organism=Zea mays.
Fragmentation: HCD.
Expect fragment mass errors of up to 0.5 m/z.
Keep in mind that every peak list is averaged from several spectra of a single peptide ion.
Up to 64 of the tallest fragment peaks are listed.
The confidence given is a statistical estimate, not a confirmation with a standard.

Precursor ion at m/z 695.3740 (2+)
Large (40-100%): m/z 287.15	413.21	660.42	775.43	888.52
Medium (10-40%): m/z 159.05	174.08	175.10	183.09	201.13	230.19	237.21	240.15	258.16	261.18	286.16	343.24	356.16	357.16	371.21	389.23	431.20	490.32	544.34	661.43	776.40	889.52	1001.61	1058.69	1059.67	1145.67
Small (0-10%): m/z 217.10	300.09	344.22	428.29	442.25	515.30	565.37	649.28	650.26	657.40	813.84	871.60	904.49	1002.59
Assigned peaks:
  217.10 a2
  261.18 y2
  371.21 b4-18 or y4-18
  389.23 y4 or b4
  490.32 y5
  660.42 y7
  661.43 y7 isotope
  775.43 y8
  776.40 y8 isotope
  871.60 y9-17
  888.52 y9
  889.52 y9 isotope
  1001.61 y10 or b10
  1058.69 y11 or b11
  1145.67 y12
Possible peptides:
1) MLSGIIDGLTGANK 0.99
Modifications: none
Molecular formula: C59H104N16O20S
Cleavages seen: 6 of 13
Order not shown by the fragments: M1-L2, S3-I5, G8-L9, T10-A12, N13-K14